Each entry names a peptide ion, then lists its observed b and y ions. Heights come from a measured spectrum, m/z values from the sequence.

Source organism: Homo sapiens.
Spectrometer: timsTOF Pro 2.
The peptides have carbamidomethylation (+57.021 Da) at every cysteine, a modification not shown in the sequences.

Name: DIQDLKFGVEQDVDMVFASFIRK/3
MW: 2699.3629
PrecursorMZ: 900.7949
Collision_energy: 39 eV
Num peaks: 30
434.756 54 y7++
472.204 62 b4
484.290 57 y8++
549.810 45 y9++
563.366 35 y4
585.288 56 b5
607.324 100 y10++
637.325 62 b11++
650.398 38 y5
656.858 54 y11++
721.436 50 y6
744.372 44 b13++
801.886 68 b14++
842.922 44 y14++
860.451 36 b7
868.504 95 y7
916.940 59 b16++
917.473 58 b8
920.967 57 y16++
967.572 28 y8
994.501 34 y17++
1016.541 55 b9
1058.548 63 y18++
1115.090 33 y19++
1172.604 36 y20++
1213.640 38 y10
1236.633 38 y21++
1273.642 50 b11
1277.636 14 b22++
1487.738 29 b13

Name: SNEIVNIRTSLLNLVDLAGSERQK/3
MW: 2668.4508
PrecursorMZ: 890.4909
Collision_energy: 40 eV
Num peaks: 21
275.171 44 y2
331.125 41 b3
388.206 33 y7++
543.277 38 b5
647.347 38 y5
670.880 50 b12++
704.369 38 y6
727.902 38 b13++
775.406 42 y7
784.444 33 b14++
833.978 33 b15++
888.490 54 y8
891.491 100 b16++
926.505 21 b8
1003.517 50 y9
1027.553 18 b9
1055.579 4 b20++
1102.585 60 y10
1113.632 11 y20++
1262.180 40 b23++
1442.796 31 y13

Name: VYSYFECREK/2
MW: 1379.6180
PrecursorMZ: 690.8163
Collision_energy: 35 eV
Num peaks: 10
263.139 35 b2
350.171 30 b3
592.287 28 y4
660.303 35 b5
721.330 21 y5
868.398 39 y6
1031.462 29 y7
1118.494 100 y8
1234.520 23 b9
1281.557 31 y9

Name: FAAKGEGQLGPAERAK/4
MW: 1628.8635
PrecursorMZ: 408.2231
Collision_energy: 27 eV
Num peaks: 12
336.195 70 y6++
364.706 50 y7++
374.251 69 y3
395.198 74 b8++
418.245 45 b4
503.294 46 y4
574.331 100 y5
661.330 69 b7
670.868 78 y13++
671.383 85 y6
728.405 70 y7
789.389 71 b8

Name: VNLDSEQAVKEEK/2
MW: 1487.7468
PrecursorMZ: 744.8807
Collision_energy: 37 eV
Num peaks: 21
214.119 83 b2
276.155 100 y2
327.203 6 b3
405.198 49 y3
442.230 54 b4
529.262 43 b5
533.293 55 y4
632.361 37 y5
658.304 71 b6
703.398 54 y6
831.457 51 y7
857.400 40 b8
956.468 49 b9
960.500 61 y8
1047.532 39 y9
1084.563 48 b10
1162.559 52 y10
1213.606 35 b11
1275.643 26 y11
1342.649 40 b12
1389.686 47 y12

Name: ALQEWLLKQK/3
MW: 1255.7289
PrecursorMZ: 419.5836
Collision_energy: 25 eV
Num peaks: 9
275.171 68 y2
403.266 100 y3
408.261 95 y6++
442.230 98 b4
516.350 69 y4
536.811 8 y8++
593.353 48 y9++
629.434 79 y5
815.514 54 y6

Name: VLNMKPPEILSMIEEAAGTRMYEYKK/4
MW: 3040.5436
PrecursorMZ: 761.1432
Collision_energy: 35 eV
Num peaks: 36
213.160 63 b2
275.208 49 y2
327.203 18 b3
438.271 38 y3
455.247 57 b8++
509.263 65 y7++
567.314 47 y4
568.331 55 b10++
586.338 49 b5
588.298 58 y9++
611.847 47 b11++
623.816 73 y10++
659.335 34 y11++
677.367 100 b12++
683.391 40 b6
723.856 58 y12++
730.377 24 y5
788.377 65 y13++
798.430 46 b14++
844.919 87 y14++
861.417 26 y6
909.486 47 b8
910.440 55 y15++
953.956 78 y16++
962.500 49 b18++
1010.498 69 y17++
1022.570 39 b9
1067.040 47 y18++
1118.566 37 y8
1131.561 61 y19++
1135.654 31 b10
1175.588 22 y9
1222.686 40 b11
1228.614 60 y21++
1448.226 34 b25++
1471.745 39 y25++

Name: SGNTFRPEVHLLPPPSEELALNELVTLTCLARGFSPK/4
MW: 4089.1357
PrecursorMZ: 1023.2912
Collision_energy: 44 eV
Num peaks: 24
332.164 64 b6++
535.287 48 y5
563.275 84 b10++
619.817 100 b11++
675.864 12 y12++
676.359 72 b12++
691.389 56 y6
724.886 49 b13++
725.398 56 y13++
865.455 94 b16++
889.416 30 b8
903.483 33 y16++
960.025 60 y17++
988.485 43 b9
994.497 40 b18++
1116.606 64 y20++
1125.544 40 b10
1224.644 21 y22++
1238.628 38 b11
1273.170 33 y23++
1321.697 49 y24++
1351.712 54 b12
1370.223 61 y25++
1370.719 64 b25++

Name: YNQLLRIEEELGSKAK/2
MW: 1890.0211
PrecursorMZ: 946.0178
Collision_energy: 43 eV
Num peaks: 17
346.245 32 y3
406.172 41 b3
433.277 25 y4
490.298 81 y5
519.256 56 b4
603.382 36 y6
632.340 37 b5
732.425 37 y7
788.441 53 b6
861.468 61 y8
990.510 37 y9
1030.568 100 b8
1159.611 21 b9
1288.653 68 b10
1401.737 19 b11
1458.759 23 b12
1545.791 20 b13

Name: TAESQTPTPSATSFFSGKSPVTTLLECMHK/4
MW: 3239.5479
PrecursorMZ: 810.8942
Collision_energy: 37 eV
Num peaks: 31
302.135 84 b3
389.167 47 b4
465.730 100 y7++
516.254 67 y8++
517.225 70 b5
575.243 41 y4
618.273 79 b6
664.839 74 y11++
704.285 38 y5
708.355 61 y12++
817.370 45 y6
844.429 32 y15++
913.434 43 b18++
917.963 57 y16++
930.454 56 y7
991.497 72 y17++
1005.476 70 b20++
1031.501 38 y8
1035.013 87 y18++
1071.495 7 b11
1085.537 51 y19++
1121.056 73 y20++
1132.549 74 y9
1156.058 57 b23++
1164.572 62 y21++
1213.098 59 y22++
1263.622 23 y23++
1312.148 60 y24++
1328.670 56 y11
1553.712 41 b15
1600.819 23 y14

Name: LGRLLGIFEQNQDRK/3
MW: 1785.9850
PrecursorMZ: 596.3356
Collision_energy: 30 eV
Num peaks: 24
303.214 63 y2
362.247 73 b7++
394.704 63 y6++
418.241 45 y3
459.225 100 y7++
500.303 84 b9++
532.760 62 y8++
546.299 19 y4
553.382 53 b5
564.332 56 b10++
610.404 40 b6
617.812 61 y10++
621.354 50 b11++
660.342 42 y5
723.488 74 b7
788.401 36 y6
808.947 42 y13++
837.458 44 y14++
870.556 45 b8
917.444 86 y7
999.599 16 b9
1064.512 23 y8
1127.657 31 b10
1484.786 4 b13

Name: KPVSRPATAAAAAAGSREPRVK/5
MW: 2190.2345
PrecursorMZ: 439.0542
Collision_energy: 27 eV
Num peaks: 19
392.743 65 y6++
454.769 46 b9++
464.770 94 y8++
490.288 67 b10++
499.335 33 y4
500.288 66 y9++
525.806 100 b11++
535.807 47 y10++
561.325 47 b12++
568.357 39 b5
571.325 44 y11++
606.844 66 y12++
628.378 28 y5
632.362 27 b14++
642.363 35 y13++
812.450 80 y17++
908.531 39 b9
979.568 41 b10
1050.605 33 b11

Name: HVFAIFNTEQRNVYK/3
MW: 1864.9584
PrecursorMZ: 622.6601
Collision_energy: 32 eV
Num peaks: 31
237.135 47 b2
310.176 61 y2
384.203 55 b3
404.227 43 y6++
409.245 42 y3
455.240 37 b4
465.745 62 b8++
468.749 61 y7++
519.272 61 y8++
523.287 38 y4
568.324 97 b5
576.294 45 y9++
649.828 43 y10++
672.346 24 b11++
679.389 35 y5
706.370 50 y11++
715.393 14 b6
729.368 27 b12++
741.889 59 y12++
778.902 33 b13++
807.447 30 y6
815.423 100 y13++
829.436 24 b7
860.434 88 b14++
864.957 62 y14++
936.490 19 y7
1037.537 40 y8
1151.580 10 y9
1298.649 50 y10
1411.733 19 y11
1482.770 24 y12